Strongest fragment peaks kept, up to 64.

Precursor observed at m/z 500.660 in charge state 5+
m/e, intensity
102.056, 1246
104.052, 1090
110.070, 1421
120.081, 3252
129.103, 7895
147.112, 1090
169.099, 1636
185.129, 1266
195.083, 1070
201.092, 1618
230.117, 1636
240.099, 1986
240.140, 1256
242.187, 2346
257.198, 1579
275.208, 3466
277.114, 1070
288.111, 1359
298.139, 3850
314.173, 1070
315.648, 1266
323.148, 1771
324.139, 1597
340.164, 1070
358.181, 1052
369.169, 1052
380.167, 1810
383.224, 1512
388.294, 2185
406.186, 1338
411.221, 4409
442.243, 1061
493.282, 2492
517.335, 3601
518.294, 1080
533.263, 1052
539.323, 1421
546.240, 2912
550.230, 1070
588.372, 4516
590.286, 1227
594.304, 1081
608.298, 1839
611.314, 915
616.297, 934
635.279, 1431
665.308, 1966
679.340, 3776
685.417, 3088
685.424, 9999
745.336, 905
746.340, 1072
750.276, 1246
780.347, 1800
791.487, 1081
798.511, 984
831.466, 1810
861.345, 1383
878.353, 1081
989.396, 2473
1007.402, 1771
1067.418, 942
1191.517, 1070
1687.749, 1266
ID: GQHGPSM[Oxidation]TQQTQKFEIPAELKK
Probability: 90%
Alternative assignments: none found
Modifications: oxidation on M7
Theoretical neutral mass: 2498.2588 Da
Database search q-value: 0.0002
Residues whose order the peaks leave open: G1-H3, P5-E15
Fragment annotation:
102.056: imm(E)
104.052: imm(M)
110.070: imm(H)
120.081: imm(F)
129.103: y1-H2O
147.112: y1
257.198: y2-H2O
275.208: y2
298.139: internal PAE
314.173: internal AEL
323.148: b3
380.167: b4
388.294: y3
411.221: internal EIPA
517.335: y4
539.323: internal PAELK
546.240: b6-H2O
588.372: y5
685.424: y6
798.511: y7

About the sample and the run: In terms of species, the sample is from Cyprinus carpio. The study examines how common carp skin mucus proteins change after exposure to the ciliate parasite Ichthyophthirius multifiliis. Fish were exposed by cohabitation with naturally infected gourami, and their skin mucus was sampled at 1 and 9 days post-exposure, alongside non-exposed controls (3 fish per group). Proteins were cut into peptides with trypsin. Run on TripleTOF 5600.